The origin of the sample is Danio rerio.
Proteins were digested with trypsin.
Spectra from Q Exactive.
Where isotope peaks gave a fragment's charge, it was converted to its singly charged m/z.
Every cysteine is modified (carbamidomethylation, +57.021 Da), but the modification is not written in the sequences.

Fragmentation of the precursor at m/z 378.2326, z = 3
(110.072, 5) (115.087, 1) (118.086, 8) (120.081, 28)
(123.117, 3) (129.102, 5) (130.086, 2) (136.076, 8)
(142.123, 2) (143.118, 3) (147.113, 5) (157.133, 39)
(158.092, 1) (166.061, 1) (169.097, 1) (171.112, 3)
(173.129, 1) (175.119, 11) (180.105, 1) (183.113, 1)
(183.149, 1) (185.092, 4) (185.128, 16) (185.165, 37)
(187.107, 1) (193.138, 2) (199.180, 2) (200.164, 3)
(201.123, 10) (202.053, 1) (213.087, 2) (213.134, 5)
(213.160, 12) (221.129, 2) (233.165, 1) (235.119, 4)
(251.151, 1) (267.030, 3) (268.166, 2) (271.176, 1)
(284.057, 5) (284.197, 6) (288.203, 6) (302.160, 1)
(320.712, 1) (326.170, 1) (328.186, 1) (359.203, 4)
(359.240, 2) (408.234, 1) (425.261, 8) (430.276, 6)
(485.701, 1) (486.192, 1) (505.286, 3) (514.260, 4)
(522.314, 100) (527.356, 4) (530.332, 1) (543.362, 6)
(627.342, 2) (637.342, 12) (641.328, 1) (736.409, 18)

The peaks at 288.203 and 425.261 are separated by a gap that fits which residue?
Peak-to-peak difference 137.058; matches histidine (H), residue mass 137.059.

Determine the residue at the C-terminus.
R (arginine).

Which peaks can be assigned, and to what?
ion	m/z
y1	175.119
y2	288.203
y3	425.261
y3²⁺	213.134
y4	522.314
y5	637.342
y6	736.409
b2	213.160
b3	284.197
y1-NH3	158.092
y2-NH3	271.176
y3-NH3	408.234
y4-NH3	505.286
a2	185.165
VA-CO internal	143.118
AI-CO internal	157.133
VA internal	171.112
DP-CO internal	185.092
AI internal	185.128
DP internal	213.087
PH internal	235.119
HI internal	251.151
IVD internal	328.186
imm H	110.072

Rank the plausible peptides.
LVAIVDPHIR
Match probability: 99%

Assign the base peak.
m/z: 522.314 | Ion: y4 | Description: the last 4 residues (PHIR), charge 1+

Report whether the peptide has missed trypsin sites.
None present.

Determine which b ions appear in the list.
b2 and b3.